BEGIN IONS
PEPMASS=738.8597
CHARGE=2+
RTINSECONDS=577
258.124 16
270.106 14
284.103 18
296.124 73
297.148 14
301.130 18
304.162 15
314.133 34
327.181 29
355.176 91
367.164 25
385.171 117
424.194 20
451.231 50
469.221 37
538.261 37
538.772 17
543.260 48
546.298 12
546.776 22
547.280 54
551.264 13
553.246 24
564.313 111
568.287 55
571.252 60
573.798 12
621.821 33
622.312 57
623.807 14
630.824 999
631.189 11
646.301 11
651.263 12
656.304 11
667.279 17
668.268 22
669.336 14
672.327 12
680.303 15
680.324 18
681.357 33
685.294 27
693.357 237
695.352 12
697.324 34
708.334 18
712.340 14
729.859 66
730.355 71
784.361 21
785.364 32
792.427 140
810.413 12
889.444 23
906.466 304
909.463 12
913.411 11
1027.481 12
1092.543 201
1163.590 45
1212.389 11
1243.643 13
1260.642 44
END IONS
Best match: DTPAWNVELFER, 99%
PTMs: none; Monoisotopic mass: 1475.7045 Da; Explained intensity: 87%; Bond coverage: 9 of 11; Source protein: 1,3-beta-glucanosyltransferase (CHGG_07409, Q2GX95); Position in protein: 127-138; Species: Chaetomium globosum; Stretches of unproven order: D1-T2, E11-R12
Matched peaks:
258.12 internal-AW
296.12 b3-H2O
301.13 internal-WN
304.16 y2
314.13 b3
355.18 internal-PAW
367.16 b4-H2O
385.17 b4
451.23 y3
469.22 internal-PAWN
538.26 y8-NH3²⁺
543.26 a5
546.30 y4-H2O
546.78 y8²⁺
547.28 y4-NH3
553.25 b5-H2O
564.31 y4
568.29 internal-PAWNV
571.25 b5
621.82 y10-H2O²⁺
622.31 y10-NH3²⁺
630.82 y10²⁺
667.28 b6-H2O
668.27 b6-NH3
685.29 b6
693.36 y5
729.86 p-H2O²⁺
730.36 p-NH3²⁺
784.36 b7
792.43 y6
889.44 y7-NH3
906.47 y7
913.41 b8
1092.54 y8
1163.59 y9
1260.64 y10

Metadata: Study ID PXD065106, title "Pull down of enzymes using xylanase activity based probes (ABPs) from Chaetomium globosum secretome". In terms of species, the sample is from Chaetomium globosum. Sample conditions: material: secretome; medium: Mandels medium with 10 g/L arabinoxylan; extract: streptavidin bead pull-down, tryptic digest. Digestion enzyme: trypsin. Data were collected on timsTOF HT.